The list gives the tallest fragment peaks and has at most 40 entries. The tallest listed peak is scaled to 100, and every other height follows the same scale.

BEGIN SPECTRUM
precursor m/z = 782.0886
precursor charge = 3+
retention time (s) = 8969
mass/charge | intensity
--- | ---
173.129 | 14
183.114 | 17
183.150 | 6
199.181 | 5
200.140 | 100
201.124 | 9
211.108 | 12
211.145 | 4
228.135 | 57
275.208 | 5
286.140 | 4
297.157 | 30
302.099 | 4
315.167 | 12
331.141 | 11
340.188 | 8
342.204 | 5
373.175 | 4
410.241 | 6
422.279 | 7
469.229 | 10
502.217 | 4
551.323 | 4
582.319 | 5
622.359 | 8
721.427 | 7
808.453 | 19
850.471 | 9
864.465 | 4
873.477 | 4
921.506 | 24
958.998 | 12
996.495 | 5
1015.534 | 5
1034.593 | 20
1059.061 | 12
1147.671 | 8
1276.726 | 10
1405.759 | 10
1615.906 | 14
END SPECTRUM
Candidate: NLSLGDEPLEEIIAEVAEFKK [0.99]
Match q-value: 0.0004
Source protein: Phosphotriesterase-related protein (v1g177083, A7RFA1)
Residues: 70-90
Organism: Nematostella vectensis
Specificity: one end was not made by the enzyme
Residues whose order the peaks leave open: N1-L2, G5-E7, P8-L9
Ion assignments: 275.208: y2; 422.279: y3; 551.323: y4; 622.359: y5; 721.427: y6; 850.471: y7; 921.506: y8; 1034.593: y9; 1147.671: y10; 1276.726: y11; 1405.759: y12; 1615.906: y14; 808.453: y14++; 958.998: y17++; 1015.534: y18++; 1059.061: y19++; 228.135: b2; 315.167: b3; 864.465: y15-NH3++; 211.108: b2-NH3; 297.157: b3-H2O; 410.241: b4-H2O; 200.140: a2; 173.129: int. LS-CO; 183.114: int. LS-H2O; 183.150: int. PL-CO; 201.124: int. LS; 211.145: int. PL; 286.140: int. LGD; 302.099: int. GDE; 340.188: int. EPL; 373.175: int. SLGD; 469.229: int. EPLE; 582.319: int. PLEEI

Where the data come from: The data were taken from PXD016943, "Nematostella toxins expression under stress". Species of origin: Nematostella vectensis. The sample: material: whole polyps (3 females pooled); strain: North Carolina population; treatment: control (20 °C, normal conditions). The sample was digested using trypsin. Mass spectrometer Q Exactive, fragmentation HCD.